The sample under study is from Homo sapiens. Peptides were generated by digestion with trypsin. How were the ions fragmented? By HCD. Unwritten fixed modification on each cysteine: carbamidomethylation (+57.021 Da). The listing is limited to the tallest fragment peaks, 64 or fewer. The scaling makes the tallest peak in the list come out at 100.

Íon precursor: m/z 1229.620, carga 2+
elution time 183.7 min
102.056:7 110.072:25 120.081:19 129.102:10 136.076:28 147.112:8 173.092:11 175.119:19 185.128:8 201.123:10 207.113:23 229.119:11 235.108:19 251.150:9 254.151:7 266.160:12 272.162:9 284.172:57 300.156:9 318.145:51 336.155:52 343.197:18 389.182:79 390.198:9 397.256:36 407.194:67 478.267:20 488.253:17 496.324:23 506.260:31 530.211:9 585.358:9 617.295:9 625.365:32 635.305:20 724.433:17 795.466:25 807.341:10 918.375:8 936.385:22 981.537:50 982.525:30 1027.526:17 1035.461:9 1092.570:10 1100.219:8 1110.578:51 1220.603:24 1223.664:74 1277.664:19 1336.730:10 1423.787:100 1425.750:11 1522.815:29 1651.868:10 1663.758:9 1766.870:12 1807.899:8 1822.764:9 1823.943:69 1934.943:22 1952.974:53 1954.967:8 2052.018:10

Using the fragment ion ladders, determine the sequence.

The precursor has m/z 1229.620 and charge 2+, which gives a neutral mass of 2457.225 Da.

Stepping through the y ions from the C-terminus, beginning from water plus a proton (19.018):
y1 147.112: +128.094 = K
y2 284.172: +137.060 = H
y3 397.256: +113.084 = L/I
y4 496.324: +99.068 = V
y5 625.365: +129.041 = E
y6 724.433: +99.068 = V
y7 795.466: +71.033 = A
y 981.537: +186.071 = maybe W, or A + D, or E + G; order not shown
y 1110.578: +129.041 = E
y 1223.664: +113.086 = L/I
y 1336.730: +113.066 = L/I
y 1651.868: +315.138 = maybe E + W; order not shown
y 1952.974: +301.106 = maybe D + W; order not shown
Taking the last y ion from MH+ leaves 505.26 = an unresolved gap

b ladder, starting at 1.007 for a proton, read from the N-terminus:
b2 235.108: +234.101 = maybe A + Y, or F + S, or H + P; order not shown
b3 336.155: +101.047 = T
b4 407.194: +71.039 = A
b5 506.260: +99.066 = V
b6 635.305: +129.045 = E
b8 807.341: +172.036 = maybe D + G; order not shown
b9 936.385: +129.044 = E
b10 1035.461: +99.076 = V
b 1663.758: +628.297 = an unresolved gap

Between the cleavages of b 1035.461 and y 1336.730, by the precursor mass: 87.05 = S

What the steps support is <gap 234.101>TAVE<gap 172.036>EVSLLE<gap 186.071>AVEVLHK; they leave the rest open. L = Leu or Ile.

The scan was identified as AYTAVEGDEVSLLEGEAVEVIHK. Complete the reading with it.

The gap of 234.101 is AY, calculated 234.100.
The gap of 172.036 is GD, calculated 172.048.
The gap of 186.071 is GE, calculated 186.064.
Calculated mass 2457.227 Da; observed 2457.225 Da.

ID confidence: firm
Labelled peaks:
- y1, 147.112
- y2, 284.172
- y3, 397.256
- y4, 496.324
- y5, 625.365
- y6, 724.433
- y7, 795.466
- y9, 981.537
- y10, 1110.578
- y11, 1223.664
- y12, 1336.730
- y13, 1423.787
- y15, 1651.868
- y17, 1823.943
- y18, 1952.974
- y19, 2052.018
- b2, 235.108
- b3, 336.155
- b4, 407.194
- b5, 506.260
- b6, 635.305
- b8, 807.341
- b9, 936.385
- b10, 1035.461
- b16, 1663.758
- y1-H2O, 129.102
- y2-H2O, 266.160
- y10-H2O, 1092.570
- y18-H2O, 1934.943
- b3-H2O, 318.145
- b4-H2O, 389.182
- b5-H2O, 488.253
- b6-H2O, 617.295
- b9-H2O, 918.375
- a2, 207.113
- a5, 478.267
- p-H2O++, 1220.603
- internal TA, 173.092
- internal SL, 201.123
- internal VE, 229.119
- internal IH, 251.150
- internal TAV-H2O, 254.151
- internal TAV, 272.162
- internal AVE, 300.156
- E immonium, 102.056
- H immonium, 110.072
- Y immonium, 136.076